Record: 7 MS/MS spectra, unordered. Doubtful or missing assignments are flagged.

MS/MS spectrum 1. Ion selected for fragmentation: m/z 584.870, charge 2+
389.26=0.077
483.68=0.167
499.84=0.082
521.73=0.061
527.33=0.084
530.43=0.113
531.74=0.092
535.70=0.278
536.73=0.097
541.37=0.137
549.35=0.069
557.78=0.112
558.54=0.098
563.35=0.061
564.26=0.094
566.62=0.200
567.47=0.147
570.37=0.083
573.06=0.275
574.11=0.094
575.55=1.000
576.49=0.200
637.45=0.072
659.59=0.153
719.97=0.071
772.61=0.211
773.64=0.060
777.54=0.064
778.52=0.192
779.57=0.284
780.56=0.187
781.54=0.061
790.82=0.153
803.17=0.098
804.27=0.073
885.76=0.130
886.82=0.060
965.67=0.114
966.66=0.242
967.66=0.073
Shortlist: {"GLILLEGKPTK": 0.99}
PTMs: none
Matched intensity: 29%
Peak annotations:
530.43,y5
659.59,y6
772.61,y7
885.76,y8
575.55,p-H2O^2+
773.64,y7 M+1
886.82,y8 M+1

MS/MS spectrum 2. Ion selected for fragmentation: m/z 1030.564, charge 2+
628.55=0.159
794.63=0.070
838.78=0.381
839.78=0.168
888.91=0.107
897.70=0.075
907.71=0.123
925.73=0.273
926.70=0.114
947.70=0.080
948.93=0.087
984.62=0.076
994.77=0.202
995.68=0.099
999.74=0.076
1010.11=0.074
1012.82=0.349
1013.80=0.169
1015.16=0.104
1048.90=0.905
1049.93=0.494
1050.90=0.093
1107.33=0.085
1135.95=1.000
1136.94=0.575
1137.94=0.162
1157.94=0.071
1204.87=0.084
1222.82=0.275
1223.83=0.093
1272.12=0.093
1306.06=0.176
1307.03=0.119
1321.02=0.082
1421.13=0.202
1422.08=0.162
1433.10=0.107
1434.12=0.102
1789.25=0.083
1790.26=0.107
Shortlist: {"YITYVDGLSPLPIWGLPR": 0.90}
PTMs: none
Matched intensity: 86%
Peak annotations:
628.55,y5
838.78,y7
1048.90,y9
1135.95,y10
1306.06,y12
1421.13,y13
925.73,b8
1012.82,b9
1222.82,b11
1433.10,b13
1789.25,b16
794.63,b7-H2O
907.71,b8-H2O
994.77,b9-H2O
1204.87,b11-H2O
897.70,a8
984.62,a9
839.78,y7 M+1
926.70,b8 M+1
995.68,b9-H2O M+1
1013.80,b9 M+1
1049.93,y9 M+1
1136.94,y10 M+1
1223.83,b11 M+1
1307.03,y12 M+1
1422.08,y13 M+1
1434.12,b13 M+1
1790.26,b16 M+1

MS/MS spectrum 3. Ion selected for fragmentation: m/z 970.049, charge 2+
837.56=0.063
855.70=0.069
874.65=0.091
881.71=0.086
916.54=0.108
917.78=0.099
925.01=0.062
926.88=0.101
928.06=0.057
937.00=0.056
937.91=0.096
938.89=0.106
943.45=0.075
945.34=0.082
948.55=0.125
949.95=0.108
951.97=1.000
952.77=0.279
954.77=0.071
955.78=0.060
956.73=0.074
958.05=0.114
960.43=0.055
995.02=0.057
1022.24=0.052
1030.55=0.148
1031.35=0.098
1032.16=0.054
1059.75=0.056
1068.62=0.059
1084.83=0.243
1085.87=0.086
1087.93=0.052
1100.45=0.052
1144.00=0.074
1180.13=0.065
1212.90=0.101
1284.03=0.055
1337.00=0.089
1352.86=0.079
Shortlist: {"IVLVGSSAGAPIAGSAVDQVK": 0.90}
PTMs: none
Matched intensity: 21%
Peak annotations:
874.65,y9
1084.83,y11
1212.90,y13
855.70,b10
952.77,b11
1352.86,y15-H2O
1085.87,y11 M+1

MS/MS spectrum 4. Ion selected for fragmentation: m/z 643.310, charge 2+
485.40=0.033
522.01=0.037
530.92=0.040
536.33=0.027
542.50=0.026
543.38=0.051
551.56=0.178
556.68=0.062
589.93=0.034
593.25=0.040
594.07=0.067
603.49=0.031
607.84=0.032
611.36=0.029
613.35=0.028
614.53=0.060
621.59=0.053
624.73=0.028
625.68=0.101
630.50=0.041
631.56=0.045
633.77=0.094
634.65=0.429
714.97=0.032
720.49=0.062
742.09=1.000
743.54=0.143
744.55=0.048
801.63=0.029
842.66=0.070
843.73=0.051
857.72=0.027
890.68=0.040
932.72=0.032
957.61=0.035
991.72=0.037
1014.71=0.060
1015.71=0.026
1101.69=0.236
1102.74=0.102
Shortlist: {"ALSGDVEEFYR": 0.99}
PTMs: none
Matched intensity: 42%
Peak annotations:
485.40,y3
614.53,y4
743.54,y5
842.66,y6
957.61,y7
1014.71,y8
1101.69,y9
551.56,y9^2+
543.38,b6
801.63,b8
634.65,p-H2O^2+
744.55,y5 M+1
1015.71,y8 M+1
1102.74,y9 M+1

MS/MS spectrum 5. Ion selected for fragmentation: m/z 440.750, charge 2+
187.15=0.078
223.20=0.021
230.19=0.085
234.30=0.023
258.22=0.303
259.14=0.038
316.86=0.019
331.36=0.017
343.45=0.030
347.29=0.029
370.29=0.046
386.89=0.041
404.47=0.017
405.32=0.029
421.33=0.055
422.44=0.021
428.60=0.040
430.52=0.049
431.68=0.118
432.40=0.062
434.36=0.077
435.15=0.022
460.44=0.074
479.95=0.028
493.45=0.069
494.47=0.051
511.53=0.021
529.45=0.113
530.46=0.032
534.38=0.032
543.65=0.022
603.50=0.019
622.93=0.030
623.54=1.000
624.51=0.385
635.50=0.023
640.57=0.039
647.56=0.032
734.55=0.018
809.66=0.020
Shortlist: {"AWYILSK": 0.99}
PTMs: none
Matched intensity: 68%
Peak annotations:
234.30,y2
347.29,y3
460.44,y4
623.54,y5
405.32,y6^2+
258.22,b2
421.33,b3
534.38,b4
647.56,b5
734.55,b6
230.19,a2
431.68,p-H2O^2+
422.44,b3 M+1
624.51,y5 M+1

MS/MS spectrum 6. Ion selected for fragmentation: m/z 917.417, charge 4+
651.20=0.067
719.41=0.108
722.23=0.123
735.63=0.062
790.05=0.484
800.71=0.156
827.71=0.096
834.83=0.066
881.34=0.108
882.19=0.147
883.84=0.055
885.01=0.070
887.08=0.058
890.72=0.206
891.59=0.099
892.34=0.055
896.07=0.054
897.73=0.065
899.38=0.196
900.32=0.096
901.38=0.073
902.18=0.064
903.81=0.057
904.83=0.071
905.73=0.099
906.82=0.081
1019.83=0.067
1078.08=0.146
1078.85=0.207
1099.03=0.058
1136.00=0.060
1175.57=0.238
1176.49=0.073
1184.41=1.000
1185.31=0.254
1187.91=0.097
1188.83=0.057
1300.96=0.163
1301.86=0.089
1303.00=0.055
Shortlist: {"KPEGYDSIPAEIPDPDSTKPDNWDEDEHGVWK": 0.60}
Peak annotations:
1078.08,y18^2+
719.41,y18^3+
827.71,y21^3+
890.72,b8
1187.91,b11
897.73,b17-H2O^2+
790.05,y20^3+ or b22^3+
1184.41,y20^2+ or b22^2+
1300.96,b12 or y10
891.59,b8 M+1
1188.83,b11 M+1

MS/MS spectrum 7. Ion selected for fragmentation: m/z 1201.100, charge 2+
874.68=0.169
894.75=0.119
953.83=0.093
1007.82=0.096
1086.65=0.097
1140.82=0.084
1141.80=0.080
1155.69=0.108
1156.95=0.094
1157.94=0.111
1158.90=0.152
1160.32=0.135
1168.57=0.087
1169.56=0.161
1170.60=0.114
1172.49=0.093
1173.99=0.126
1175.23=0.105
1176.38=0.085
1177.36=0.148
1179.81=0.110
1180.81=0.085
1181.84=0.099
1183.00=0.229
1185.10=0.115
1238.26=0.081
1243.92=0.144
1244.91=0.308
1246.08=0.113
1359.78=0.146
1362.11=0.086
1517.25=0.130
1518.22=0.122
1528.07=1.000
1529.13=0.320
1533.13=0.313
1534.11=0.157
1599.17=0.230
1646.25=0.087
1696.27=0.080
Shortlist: {"LDDAFQLAPADPTQDLNTQLSK": 0.60}
Peak annotations:
1244.91,y11
1359.78,y12
1528.07,y14
874.68,b8
1157.94,b11
953.83,b9-H2O
1140.82,b11-NH3
1599.17,y15 or b15
1246.08,y11 M+1
1529.13,y14 M+1

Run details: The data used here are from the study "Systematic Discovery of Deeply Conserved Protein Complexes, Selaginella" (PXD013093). The analysed material came from Selaginella moellendorffii. enzyme=trypsin. Instrument | Orbitrap Fusion Lumos. MS2 resolution: low (0.5 m/z tolerance).